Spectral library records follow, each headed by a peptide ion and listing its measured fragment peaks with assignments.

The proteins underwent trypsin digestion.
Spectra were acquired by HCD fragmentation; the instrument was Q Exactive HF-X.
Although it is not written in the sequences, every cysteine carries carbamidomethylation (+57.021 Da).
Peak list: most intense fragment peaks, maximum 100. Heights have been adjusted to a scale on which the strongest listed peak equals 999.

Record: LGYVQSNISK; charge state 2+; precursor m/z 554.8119
m/z 101.073: 10 = imm. Q, m/z 104.054: 10, m/z 110.073: 999, m/z 119.051: 13, m/z 120.083: 66, m/z 123.057: 19,
m/z 128.084: 11, m/z 129.104: 68 = y1-H2O, m/z 130.088: 20 = y1-NH3, m/z 136.078: 596 = imm. Y, m/z 143.120: 20 = a2, m/z 147.115: 32 = y1,
m/z 166.088: 22, m/z 171.115: 28 = b2, m/z 175.121: 15, m/z 183.116: 14, m/z 185.168: 19, m/z 193.100: 13,
m/z 200.142: 22, m/z 207.116: 19, m/z 211.110: 12, m/z 213.163: 25, m/z 214.122: 13, m/z 217.140: 26,
m/z 226.122: 23, m/z 228.138: 11, m/z 234.148: 24 = y2, m/z 235.148: 46, m/z 243.137: 11, m/z 247.114: 11,
m/z 254.154: 25, m/z 263.142: 12, m/z 273.138: 200, m/z 279.112: 15, m/z 282.149: 17, m/z 300.945: 16,
m/z 311.158: 13, m/z 325.155: 15, m/z 334.181: 63 = b3, m/z 342.206: 21, m/z 343.165: 11, m/z 343.690: 27,
m/z 346.189: 10, m/z 374.187: 20, m/z 392.198: 22, m/z 395.207: 10, m/z 405.255: 13, m/z 417.220: 18,
m/z 442.246: 24, m/z 451.728: 10, m/z 456.252: 12, m/z 486.235: 16, m/z 509.256: 10, m/z 523.307: 46,
m/z 537.251: 14, m/z 548.312: 50 = y5, m/z 558.271: 11, m/z 632.276: 18, m/z 649.301: 27, m/z 658.362: 21 = y6-H2O,
m/z 659.348: 38 = y6-NH3, m/z 676.372: 89 = y6, m/z 686.372: 54, m/z 702.342: 12, m/z 762.383: 20 = b7, m/z 774.352: 10,
m/z 775.445: 67 = y7, m/z 801.398: 34, m/z 861.442: 14, m/z 862.404: 11, m/z 863.407: 31, m/z 873.449: 18,
m/z 883.489: 22, m/z 899.540: 10, m/z 902.447: 55, m/z 938.509: 22 = y8, m/z 960.465: 11, m/z 995.530: 59 = y9,
m/z 1015.523: 11
Assignment confidence: 99%